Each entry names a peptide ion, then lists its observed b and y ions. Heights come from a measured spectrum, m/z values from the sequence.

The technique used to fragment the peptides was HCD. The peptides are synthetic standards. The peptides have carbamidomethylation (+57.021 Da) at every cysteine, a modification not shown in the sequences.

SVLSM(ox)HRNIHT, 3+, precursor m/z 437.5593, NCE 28
• m/z:120.066 intensity:28 ion:y1
• m/z:187.108 intensity:361 ion:b2
• m/z:257.124 intensity:178 ion:y2
• m/z:300.192 intensity:16 ion:b3
• m/z:370.208 intensity:11 ion:y3
• m/z:389.209 intensity:60 ion:y6++
• m/z:462.727 intensity:58 ion:y7++
• m/z:484.251 intensity:20 ion:y4
• m/z:506.243 intensity:392 ion:y8++
• m/z:562.785 intensity:1000 ion:y9++
• m/z:612.319 intensity:35 ion:y10++
• m/z:640.353 intensity:36 ion:y5
• m/z:777.411 intensity:74 ion:y6

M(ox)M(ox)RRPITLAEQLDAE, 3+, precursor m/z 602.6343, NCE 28
• m/z:148.060 intensity:442 ion:y1
• m/z:219.098 intensity:314 ion:y2
• m/z:334.124 intensity:55 ion:y3
• m/z:447.209 intensity:16 ion:y4
• m/z:459.736 intensity:7 ion:b7++
• m/z:516.278 intensity:80 ion:b8++
• m/z:551.797 intensity:245 ion:b9++
• m/z:616.318 intensity:427 ion:b10++
• m/z:680.347 intensity:879 ion:b11++
• m/z:736.889 intensity:340 ion:b12++
• m/z:794.403 intensity:1000 ion:b13++
• m/z:829.921 intensity:413 ion:b14++
• m/z:829.930 intensity:413 ion:y14++

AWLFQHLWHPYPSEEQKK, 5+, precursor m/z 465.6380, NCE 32
• m/z:147.113 intensity:338 ion:y1
• m/z:202.137 intensity:33 ion:y3++
• m/z:258.124 intensity:440 ion:b2
• m/z:275.208 intensity:129 ion:y2
• m/z:369.189 intensity:204 ion:y9+++
• m/z:392.200 intensity:31 ion:b6++
• m/z:403.266 intensity:102 ion:y3
• m/z:423.222 intensity:679 ion:y7++
• m/z:504.753 intensity:106 ion:y8++
• m/z:532.309 intensity:173 ion:y4
• m/z:553.280 intensity:242 ion:y9++
• m/z:560.283 intensity:181 ion:y13+++
• m/z:621.809 intensity:73 ion:y10++
• m/z:651.992 intensity:132 ion:y15+++
• m/z:661.352 intensity:137 ion:y5
• m/z:689.686 intensity:46 ion:y16+++
• m/z:714.849 intensity:46 ion:y11++
• m/z:748.384 intensity:223 ion:y6
• m/z:771.391 intensity:63 ion:y12++
• m/z:832.412 intensity:33 ion:b13++
• m/z:839.920 intensity:125 ion:y13++
• m/z:845.436 intensity:1000 ion:y7
• m/z:1008.500 intensity:83 ion:y8
• m/z:1105.552 intensity:142 ion:y9

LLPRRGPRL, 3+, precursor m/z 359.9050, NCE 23
• m/z:132.102 intensity:24 ion:y1
• m/z:227.175 intensity:208 ion:b2
• m/z:299.693 intensity:57 ion:y5++
• m/z:318.719 intensity:129 ion:b5++
• m/z:385.256 intensity:36 ion:y3
• m/z:426.270 intensity:1000 ion:y7++
• m/z:442.277 intensity:172 ion:y4
• m/z:482.812 intensity:375 ion:y8++

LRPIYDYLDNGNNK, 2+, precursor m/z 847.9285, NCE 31
• m/z:147.113 intensity:149 ion:y1
• m/z:261.156 intensity:348 ion:y2
• m/z:270.192 intensity:489 ion:b2
• m/z:367.245 intensity:11 ion:b3
• m/z:375.199 intensity:118 ion:y3
• m/z:432.220 intensity:170 ion:y4
• m/z:461.245 intensity:43 ion:b7++
• m/z:480.329 intensity:128 ion:b4
• m/z:517.787 intensity:20 ion:b8++
• m/z:546.263 intensity:434 ion:y5
• m/z:575.301 intensity:38 ion:b9++
• m/z:632.322 intensity:18 ion:b10++
• m/z:643.393 intensity:139 ion:b5
• m/z:660.833 intensity:121 ion:b11++
• m/z:661.290 intensity:151 ion:y6
• m/z:713.336 intensity:62 ion:y12++
• m/z:717.854 intensity:14 ion:b12++
• m/z:758.420 intensity:1000 ion:b6
• m/z:774.374 intensity:82 ion:y7
• m/z:774.876 intensity:25 ion:b13++
• m/z:791.386 intensity:40 ion:y13++
• m/z:921.483 intensity:400 ion:b7
• m/z:937.437 intensity:231 ion:y8
• m/z:1034.567 intensity:383 ion:b8
• m/z:1052.464 intensity:63 ion:y9
• m/z:1149.594 intensity:943 ion:b9
• m/z:1215.528 intensity:99 ion:y10
• m/z:1263.637 intensity:215 ion:b10
• m/z:1320.658 intensity:200 ion:b11
• m/z:1328.612 intensity:22 ion:y11
• m/z:1425.664 intensity:267 ion:y12
• m/z:1434.701 intensity:320 ion:b12
• m/z:1548.744 intensity:136 ion:b13

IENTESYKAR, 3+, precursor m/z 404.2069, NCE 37
• m/z:175.119 intensity:445 ion:y1
• m/z:187.629 intensity:9 ion:y3++
• m/z:243.134 intensity:76 ion:b2
• m/z:246.156 intensity:347 ion:y2
• m/z:269.161 intensity:19 ion:y4++
• m/z:312.677 intensity:103 ion:y5++
• m/z:374.251 intensity:344 ion:y3
• m/z:377.198 intensity:35 ion:y6++
• m/z:427.722 intensity:72 ion:y7++
• m/z:458.225 intensity:16 ion:b4
• m/z:484.743 intensity:49 ion:y8++
• m/z:537.314 intensity:348 ion:y4
• m/z:624.346 intensity:1000 ion:y5
• m/z:753.389 intensity:468 ion:y6
• m/z:854.437 intensity:271 ion:y7
• m/z:968.480 intensity:17 ion:y8